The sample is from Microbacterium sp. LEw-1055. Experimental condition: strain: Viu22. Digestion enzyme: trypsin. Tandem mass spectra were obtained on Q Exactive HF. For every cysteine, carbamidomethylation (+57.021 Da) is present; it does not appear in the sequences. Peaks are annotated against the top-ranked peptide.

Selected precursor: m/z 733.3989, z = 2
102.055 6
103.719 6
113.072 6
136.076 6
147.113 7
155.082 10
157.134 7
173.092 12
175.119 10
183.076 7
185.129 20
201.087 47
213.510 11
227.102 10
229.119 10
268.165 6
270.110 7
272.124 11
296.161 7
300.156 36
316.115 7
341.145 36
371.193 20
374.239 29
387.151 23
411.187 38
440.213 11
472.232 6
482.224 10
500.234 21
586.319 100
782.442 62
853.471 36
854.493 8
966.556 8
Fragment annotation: 102.055 -> a1, 147.113 -> y1, 157.134 -> int. AI-CO, 173.092 -> a2, 183.076 -> b2-H2O, 185.129 -> int. AI, 201.087 -> b2, 229.119 -> int. ID, 268.165 -> int. APV, 270.110 -> int. PDG, 296.161 -> b3-H2O, 300.156 -> int. AID, 341.145 -> int. PDGA, 371.193 -> int. AIDA, 374.239 -> y4, 411.187 -> b4-H2O, 440.213 -> int. PDGAV, 482.224 -> b5-H2O, 500.234 -> b5, 586.319 -> y6, 782.442 -> y8, 853.471 -> y9, 966.556 -> y10
Candidate: EAIDALAPVPDGAVK
Chance of being right: 0.99
Close rivals: nothing close
Elemental formula: C65H108N16O22; Error: +0.6 ppm; Matched intensity: 83%; Bond coverage: 7 of 14; Neutral mass: 1464.783 Da